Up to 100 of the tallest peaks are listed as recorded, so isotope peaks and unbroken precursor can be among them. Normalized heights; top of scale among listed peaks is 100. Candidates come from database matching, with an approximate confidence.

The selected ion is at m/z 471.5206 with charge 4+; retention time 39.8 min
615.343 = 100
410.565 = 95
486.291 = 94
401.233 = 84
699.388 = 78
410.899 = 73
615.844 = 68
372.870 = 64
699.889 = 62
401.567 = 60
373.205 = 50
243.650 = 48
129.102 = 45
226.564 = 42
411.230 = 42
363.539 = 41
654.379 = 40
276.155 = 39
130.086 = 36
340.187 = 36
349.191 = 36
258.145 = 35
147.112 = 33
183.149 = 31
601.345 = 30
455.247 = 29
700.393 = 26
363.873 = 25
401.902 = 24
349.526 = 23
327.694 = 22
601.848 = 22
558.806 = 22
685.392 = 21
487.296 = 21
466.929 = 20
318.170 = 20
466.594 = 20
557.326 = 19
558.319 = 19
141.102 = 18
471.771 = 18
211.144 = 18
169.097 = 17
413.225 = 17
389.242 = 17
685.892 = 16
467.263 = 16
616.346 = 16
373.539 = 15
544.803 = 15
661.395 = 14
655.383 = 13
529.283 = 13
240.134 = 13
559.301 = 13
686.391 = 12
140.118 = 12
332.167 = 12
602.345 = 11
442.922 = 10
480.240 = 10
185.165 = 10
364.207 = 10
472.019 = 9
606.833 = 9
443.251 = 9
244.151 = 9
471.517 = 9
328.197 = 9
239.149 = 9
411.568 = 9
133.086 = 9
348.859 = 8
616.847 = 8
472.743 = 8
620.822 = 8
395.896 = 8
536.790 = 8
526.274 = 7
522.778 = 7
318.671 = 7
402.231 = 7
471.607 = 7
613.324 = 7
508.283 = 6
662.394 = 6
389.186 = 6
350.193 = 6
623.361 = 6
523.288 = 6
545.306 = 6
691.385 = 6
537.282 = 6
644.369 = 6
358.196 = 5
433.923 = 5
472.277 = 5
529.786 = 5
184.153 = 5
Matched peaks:
| m/z | ion |
|---|---|
| 147.112 | y1 |
| 276.155 | y2 |
| 389.242 | y3 |
| 486.291 | y4 |
| 243.650 | y4++ |
| 685.392 | y6 |
| 523.288 | y9++ |
| 129.102 | y1-H2O |
| 130.086 | y1-NH3 |
| 258.145 | y2-H2O |
| 340.187 | int PLE |
| 244.151 | y4++ isotope |
| 487.296 | y4 isotope |
| 686.391 | y6 isotope |
Suggested sequence: TLLLPSVNVFNAQPLEK (fairly confident, 90%)
Formula: C87H143N21O25 | Mass error: -1.6 ppm | Share of listed intensity explained: 20% | Order not fixed by the main ion series: T1-N8, V9-N11, A12-Q13

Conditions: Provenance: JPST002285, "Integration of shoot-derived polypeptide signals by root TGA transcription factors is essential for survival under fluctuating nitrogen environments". The biological material was derived from Arabidopsis thaliana. The digestion used trypsin. The measurements used Orbitrap Exploris 480 as the mass spectrometer and HCD for fragmentation.